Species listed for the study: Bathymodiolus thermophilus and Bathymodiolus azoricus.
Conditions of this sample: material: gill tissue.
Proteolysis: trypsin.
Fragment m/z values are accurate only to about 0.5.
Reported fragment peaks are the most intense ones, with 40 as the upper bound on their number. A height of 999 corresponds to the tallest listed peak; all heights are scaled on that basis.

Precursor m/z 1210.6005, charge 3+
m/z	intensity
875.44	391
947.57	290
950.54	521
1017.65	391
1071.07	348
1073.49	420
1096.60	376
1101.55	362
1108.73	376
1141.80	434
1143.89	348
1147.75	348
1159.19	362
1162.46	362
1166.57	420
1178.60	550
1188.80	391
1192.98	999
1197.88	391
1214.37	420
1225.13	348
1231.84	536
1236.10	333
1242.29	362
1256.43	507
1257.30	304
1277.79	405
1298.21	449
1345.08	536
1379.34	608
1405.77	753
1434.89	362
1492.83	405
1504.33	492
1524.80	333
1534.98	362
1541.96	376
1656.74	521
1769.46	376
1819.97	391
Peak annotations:
m/z 1017.65: y10+
m/z 1231.84: y12+
m/z 1345.08: y13+
m/z 1434.89: y28++
m/z 1541.96: y30++
m/z 1143.89: b22++
m/z 1656.74: b32++
m/z 875.44: y8+ or b8+
Matches:
* LFN(+0.98)GDTLLGSTTTDNSGNFSQNITLAADLTNITAK | doubtful, 35%
* LFNGDTLLGSTTTDNSGN(+0.98)FSQNITLAADLTNITAK | doubtful, 5%
* LFNGDTLLGSTTTDN(+0.98)SGNFSQNITLAADLTNITAK | doubtful, 5%
* LFNGDTLLGSTTTDNSGNFSQN(+0.98)ITLAADLTNITAK | doubtful, 5%
Too few site-determining ions to place the modification firmly.
Measured neutral mass: 3628.780 Da